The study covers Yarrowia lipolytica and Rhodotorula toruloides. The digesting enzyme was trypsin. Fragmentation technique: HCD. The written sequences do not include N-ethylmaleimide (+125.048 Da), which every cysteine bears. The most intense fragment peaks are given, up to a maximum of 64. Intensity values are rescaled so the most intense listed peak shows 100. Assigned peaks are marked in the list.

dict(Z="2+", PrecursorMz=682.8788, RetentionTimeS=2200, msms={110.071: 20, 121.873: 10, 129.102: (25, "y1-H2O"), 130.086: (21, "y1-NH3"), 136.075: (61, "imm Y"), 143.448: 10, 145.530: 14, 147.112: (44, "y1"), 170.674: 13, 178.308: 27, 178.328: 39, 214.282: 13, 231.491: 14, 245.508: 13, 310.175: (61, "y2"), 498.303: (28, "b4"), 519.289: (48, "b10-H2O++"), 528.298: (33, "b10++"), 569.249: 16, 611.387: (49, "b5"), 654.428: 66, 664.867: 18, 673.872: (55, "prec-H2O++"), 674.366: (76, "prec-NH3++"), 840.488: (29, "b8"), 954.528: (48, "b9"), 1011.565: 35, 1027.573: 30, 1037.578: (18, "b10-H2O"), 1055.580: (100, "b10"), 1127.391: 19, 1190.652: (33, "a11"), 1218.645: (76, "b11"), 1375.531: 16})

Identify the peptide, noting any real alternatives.
RVLEIATGNTYK [confident, 99%]

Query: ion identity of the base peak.
mz=1055.580; ion=b10; description=the first 10 residues (RVLEIATGNT), charge 1+